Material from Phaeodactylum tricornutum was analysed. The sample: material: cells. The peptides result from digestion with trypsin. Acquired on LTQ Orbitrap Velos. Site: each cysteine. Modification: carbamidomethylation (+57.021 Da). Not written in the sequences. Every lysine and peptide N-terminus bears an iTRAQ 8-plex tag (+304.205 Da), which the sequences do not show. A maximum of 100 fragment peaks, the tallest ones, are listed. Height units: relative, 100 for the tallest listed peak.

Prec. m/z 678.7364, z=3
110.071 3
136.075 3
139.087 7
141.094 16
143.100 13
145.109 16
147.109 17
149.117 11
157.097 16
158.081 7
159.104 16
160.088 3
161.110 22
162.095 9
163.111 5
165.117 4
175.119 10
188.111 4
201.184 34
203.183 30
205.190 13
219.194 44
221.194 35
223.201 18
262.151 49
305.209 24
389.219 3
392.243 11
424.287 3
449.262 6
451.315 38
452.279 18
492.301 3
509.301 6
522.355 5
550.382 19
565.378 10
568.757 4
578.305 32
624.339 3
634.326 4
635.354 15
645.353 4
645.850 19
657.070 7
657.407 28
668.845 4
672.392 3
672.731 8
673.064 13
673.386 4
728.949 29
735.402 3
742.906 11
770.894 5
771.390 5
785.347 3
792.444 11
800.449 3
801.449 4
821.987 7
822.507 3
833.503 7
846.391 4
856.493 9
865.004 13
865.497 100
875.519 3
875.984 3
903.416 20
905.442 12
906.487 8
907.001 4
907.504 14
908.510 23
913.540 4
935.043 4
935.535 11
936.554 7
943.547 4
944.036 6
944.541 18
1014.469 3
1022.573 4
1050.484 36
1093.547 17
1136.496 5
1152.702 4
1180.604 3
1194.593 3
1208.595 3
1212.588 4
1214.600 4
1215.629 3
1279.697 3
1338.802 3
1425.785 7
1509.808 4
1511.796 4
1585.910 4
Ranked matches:
1. SGEPTEFKVK - 99%
Modifications: only the fixed ones; Chemical formula: C71[13C]21H152N21[15N]3O26; Precursor error: -2.5 ppm; Bonds covered: 6 of 9; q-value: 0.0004; Source protein: Uncharacterized protein (PTTT1_LOCUS44414, A0A8J9T4B6); Protein positions: 180-189; Species: Phaeodactylum tricornutum; Residues whose order the peaks leave open: P4-E6, F7-K8
Ions assigned:
- 305.209: tag ion
- 392.243: b1
- 449.262: b2
- 451.315: y1
- 550.382: y2
- 565.378: y4++
- 578.305: b3
- 672.731: parent-H2O+++
- 673.064: parent-NH3+++
- 728.949: y7++
- 742.906: b8++
- 792.444: b9++
- 821.987: y9++
- 905.442: b6
- 1585.910: y8